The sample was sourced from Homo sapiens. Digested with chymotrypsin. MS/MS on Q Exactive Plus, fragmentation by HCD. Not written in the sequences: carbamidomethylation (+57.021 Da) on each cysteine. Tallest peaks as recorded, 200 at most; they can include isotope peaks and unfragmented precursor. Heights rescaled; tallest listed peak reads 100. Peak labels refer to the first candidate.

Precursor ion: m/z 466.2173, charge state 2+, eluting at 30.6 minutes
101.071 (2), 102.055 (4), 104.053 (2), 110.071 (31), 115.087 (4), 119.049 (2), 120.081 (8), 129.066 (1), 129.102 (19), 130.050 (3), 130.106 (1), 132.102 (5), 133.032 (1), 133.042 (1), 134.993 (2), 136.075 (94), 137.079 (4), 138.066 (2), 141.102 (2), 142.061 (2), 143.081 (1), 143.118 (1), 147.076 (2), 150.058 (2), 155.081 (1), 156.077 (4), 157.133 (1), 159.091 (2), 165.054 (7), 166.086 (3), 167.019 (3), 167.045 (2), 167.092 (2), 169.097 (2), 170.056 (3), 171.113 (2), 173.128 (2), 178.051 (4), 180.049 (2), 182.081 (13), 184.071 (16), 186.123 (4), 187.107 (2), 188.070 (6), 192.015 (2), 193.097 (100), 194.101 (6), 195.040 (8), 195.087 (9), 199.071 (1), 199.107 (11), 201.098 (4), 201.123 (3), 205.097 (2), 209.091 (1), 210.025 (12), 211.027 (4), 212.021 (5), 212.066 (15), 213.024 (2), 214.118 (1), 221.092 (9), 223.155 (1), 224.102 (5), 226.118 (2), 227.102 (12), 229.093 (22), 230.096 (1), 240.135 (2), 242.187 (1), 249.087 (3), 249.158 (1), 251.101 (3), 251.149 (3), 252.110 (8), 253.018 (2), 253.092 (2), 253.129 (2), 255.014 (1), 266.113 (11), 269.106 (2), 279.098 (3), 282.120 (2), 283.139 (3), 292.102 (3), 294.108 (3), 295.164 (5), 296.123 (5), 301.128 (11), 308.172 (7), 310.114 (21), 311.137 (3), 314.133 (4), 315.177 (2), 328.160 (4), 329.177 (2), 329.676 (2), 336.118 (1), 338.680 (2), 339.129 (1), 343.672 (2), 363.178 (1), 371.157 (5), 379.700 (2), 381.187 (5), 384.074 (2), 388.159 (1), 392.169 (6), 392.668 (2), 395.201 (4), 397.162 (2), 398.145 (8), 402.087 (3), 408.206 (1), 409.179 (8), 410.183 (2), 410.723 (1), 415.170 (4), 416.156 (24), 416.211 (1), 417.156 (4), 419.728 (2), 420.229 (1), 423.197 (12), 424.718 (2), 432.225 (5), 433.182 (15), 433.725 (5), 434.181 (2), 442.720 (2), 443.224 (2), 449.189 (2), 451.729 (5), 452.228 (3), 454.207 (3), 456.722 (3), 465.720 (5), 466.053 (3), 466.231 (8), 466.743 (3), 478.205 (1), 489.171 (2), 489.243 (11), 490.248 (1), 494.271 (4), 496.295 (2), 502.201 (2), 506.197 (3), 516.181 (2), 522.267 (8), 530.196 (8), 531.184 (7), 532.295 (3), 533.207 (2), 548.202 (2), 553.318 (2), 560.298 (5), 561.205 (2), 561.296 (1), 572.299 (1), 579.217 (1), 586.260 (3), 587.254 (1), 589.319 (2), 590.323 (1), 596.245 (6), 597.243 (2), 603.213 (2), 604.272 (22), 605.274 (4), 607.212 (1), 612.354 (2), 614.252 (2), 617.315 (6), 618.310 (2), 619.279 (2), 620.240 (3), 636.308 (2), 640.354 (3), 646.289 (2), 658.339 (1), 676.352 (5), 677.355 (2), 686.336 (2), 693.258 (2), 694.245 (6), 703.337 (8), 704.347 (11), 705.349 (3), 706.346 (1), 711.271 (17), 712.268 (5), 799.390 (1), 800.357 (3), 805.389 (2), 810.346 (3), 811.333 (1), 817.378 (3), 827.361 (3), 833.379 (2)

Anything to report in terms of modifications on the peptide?
No.

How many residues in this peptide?
Peptide length = 8 residues.

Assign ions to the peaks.
136.075: Imm-Y, 110.071: Imm-H, 604.272: y5, 229.093: b2, 310.114: DGH internal, 212.066: b2-NH3, 182.081: y1, 423.197: DGHL internal, 489.243: y4, 703.337: y6, 409.179: VDGH internal, 308.172: GHL internal, 432.225: y3, 295.164: y2, 605.274: y5 13C, 137.079: Imm-Y 13C, 201.098: a2, 328.160: b3, 800.357: y7-NH3, 620.240: b6-NH3, 311.137: b3-NH3, 586.260: y5-H2O, 817.378: y7, 410.183: VDGH internal 13C, 490.248: y4 13C, 230.096: b2 13C

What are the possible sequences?
NNVDGHLY (0.99)